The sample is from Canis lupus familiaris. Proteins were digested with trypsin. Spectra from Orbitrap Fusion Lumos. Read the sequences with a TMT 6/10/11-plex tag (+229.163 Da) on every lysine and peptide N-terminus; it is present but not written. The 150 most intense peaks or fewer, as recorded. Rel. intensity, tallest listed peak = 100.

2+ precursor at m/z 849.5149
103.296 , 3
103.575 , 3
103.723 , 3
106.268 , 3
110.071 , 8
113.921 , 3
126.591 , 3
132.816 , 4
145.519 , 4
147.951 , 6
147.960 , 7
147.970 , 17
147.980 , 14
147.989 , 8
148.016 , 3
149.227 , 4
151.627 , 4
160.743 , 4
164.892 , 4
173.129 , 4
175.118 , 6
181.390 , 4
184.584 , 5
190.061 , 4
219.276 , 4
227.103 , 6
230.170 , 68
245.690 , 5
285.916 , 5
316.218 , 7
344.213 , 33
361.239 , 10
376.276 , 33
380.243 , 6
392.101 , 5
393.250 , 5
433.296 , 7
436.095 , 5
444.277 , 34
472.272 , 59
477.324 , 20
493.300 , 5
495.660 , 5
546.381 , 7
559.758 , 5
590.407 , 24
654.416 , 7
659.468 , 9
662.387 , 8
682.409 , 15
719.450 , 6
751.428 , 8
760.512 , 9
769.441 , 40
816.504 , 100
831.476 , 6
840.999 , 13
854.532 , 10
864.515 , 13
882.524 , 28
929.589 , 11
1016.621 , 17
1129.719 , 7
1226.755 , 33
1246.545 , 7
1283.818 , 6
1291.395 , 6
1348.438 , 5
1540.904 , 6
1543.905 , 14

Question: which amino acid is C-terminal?
It is lysine (K).

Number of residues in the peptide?
11 amino acid residues.

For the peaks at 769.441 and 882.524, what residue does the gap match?
Peak-to-peak difference 113.083; matches leucine or isoleucine (L/I), residue mass 113.084.

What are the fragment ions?
816.504 -> y5 | 230.170 -> tag ion | 472.272 -> b2 | 769.441 -> b5 | 444.277 -> a2 | 376.276 -> y1 | 1226.755 -> y9 | 344.213 -> b1 | 882.524 -> b6 | 590.407 -> y3 | 477.324 -> y2 | 1016.621 -> y7 | 682.409 -> b4 | 840.999 -> precursor-NH3 2+ | 864.515 -> b6-H2O | 929.589 -> y6 | 854.532 -> a6 | 751.428 -> b5-H2O | 654.416 -> a4 | 316.218 -> a1 | 227.103 -> PE internal | 719.450 -> y4

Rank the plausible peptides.
NQPLSLPELTK (confident, 99%)